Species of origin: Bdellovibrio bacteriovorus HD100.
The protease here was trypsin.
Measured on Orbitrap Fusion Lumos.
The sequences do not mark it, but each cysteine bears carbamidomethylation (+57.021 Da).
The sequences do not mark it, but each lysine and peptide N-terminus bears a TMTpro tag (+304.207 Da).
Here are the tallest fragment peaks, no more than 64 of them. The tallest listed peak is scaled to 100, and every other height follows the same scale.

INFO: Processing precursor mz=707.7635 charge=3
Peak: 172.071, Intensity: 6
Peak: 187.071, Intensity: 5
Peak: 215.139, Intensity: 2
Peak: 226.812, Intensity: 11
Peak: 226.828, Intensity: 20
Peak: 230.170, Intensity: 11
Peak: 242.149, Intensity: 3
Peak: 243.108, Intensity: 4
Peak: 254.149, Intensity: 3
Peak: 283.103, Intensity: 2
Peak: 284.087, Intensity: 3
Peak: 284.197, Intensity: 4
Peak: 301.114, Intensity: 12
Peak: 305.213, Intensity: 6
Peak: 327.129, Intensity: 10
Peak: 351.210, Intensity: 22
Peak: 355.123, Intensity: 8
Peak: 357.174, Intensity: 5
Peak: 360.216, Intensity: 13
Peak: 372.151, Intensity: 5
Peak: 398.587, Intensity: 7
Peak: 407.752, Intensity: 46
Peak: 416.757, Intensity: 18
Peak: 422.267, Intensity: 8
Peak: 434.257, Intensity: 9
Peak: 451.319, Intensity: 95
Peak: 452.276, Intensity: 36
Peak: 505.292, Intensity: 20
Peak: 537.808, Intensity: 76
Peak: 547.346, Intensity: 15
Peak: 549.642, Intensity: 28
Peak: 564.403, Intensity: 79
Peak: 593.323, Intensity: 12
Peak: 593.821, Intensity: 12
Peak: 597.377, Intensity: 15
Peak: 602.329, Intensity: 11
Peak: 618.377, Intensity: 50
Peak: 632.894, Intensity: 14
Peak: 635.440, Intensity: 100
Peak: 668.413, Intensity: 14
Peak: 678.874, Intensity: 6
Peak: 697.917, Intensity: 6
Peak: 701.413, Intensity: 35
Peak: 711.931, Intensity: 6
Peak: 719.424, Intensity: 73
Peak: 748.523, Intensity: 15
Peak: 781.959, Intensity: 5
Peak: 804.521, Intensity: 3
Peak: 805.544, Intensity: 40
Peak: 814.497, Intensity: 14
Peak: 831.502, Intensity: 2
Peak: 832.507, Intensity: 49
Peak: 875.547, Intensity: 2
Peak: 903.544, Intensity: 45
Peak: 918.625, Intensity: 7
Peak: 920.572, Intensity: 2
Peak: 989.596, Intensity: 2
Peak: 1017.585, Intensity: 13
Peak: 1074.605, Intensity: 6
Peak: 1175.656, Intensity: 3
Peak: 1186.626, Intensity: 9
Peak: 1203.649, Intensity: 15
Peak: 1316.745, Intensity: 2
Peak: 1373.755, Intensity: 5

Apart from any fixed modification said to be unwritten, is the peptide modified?
No, there is none to report.

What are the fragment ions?
172.071 internal NG; 187.071 internal GE; 215.139 internal IT; 242.149 internal GIA; 243.108 internal ANG; 283.103 internal NGE-H2O; 284.197 internal LGI; 301.114 internal NGE; 305.213 cleaved tag; 357.174 internal GELG; 372.151 internal ANGE; 434.257 b1; 451.319 y1; 505.292 b2; 564.403 y2; 618.377 b3; 635.440 y3; 701.413 b4-H2O; 719.424 b4; 748.523 y4; 805.544 y5; 814.497 b5-H2O; 832.507 b5; 875.547 a6; 903.544 b6; 918.625 y6; 989.596 a7; 1017.585 b7; 1074.605 b8; 1175.656 a9; 1186.626 b9-NH3; 1203.649 b9; 1316.745 b10; 1373.755 b11

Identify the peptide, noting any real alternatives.
EAITLANGELGIALK
Estimated confidence: 99%

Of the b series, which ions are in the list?
b1, b2, b3, b4, b5, b6, b7, b8, b9, b10 and b11.

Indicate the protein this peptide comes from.
Bdellovibrio beta-sandwich domain-containing protein (Bd1859, Q6MLZ4), residues 484 to 498.

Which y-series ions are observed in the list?
y1, y2, y3, y4, y5 and y6.

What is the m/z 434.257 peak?
The peak at m/z 434.257 is the ion b1, which here means the first residue (E), charge 1+.